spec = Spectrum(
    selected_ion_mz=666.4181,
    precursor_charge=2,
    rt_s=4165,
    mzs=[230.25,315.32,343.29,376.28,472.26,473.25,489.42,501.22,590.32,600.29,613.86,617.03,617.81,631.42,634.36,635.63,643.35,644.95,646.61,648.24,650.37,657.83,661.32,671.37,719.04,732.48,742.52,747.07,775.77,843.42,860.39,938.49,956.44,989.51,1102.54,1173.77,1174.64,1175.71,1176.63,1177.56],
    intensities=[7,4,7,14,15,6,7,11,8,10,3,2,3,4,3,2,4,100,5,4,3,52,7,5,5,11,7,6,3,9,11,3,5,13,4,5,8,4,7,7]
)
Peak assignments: y1 +K[TMT6plex] at 376.28, y2 +L at 489.42, y3 +T at 590.32, y4 +A at 661.32, y5 +A at 732.48, y6 +Q at 860.39, y7 +E at 989.51, b1 +[TMT6plex]-L at 343.29, b2 +E at 472.26, b3 +Q at 600.29, b4 +A at 671.37, b5 +A at 742.52, b6 +T at 843.42, b7 +L at 956.44, b7-H2O at 938.49, a1 at 315.32, precursor-H2O++ at 657.83, b2 isotope at 473.25
Ranked matches: {"[TMT6plex]-LEQAATLK[TMT6plex]": "99%"}
PTMs: a TMT 6/10/11-plex tag on the N-terminus and a TMT 6/10/11-plex tag on K8 | Elemental formula: C54[13C]8H108N12[15N]2O17 | Cleavages seen: 7 of 7 | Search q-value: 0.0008 | Protein match: Adenylate cyclase type 1 (Adcy1, O88444) | Residues: 55-62 | Organism: Mus musculus | Measured neutral mass: 1330.822 Da | Order not fixed by the main ion series: none

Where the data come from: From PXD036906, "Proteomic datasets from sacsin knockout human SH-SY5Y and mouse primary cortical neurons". organism=Mus musculus. Protease: trypsin. MS2 fragmentation method: CID. Fragment masses are of low resolution, good to about 0.5 m/z.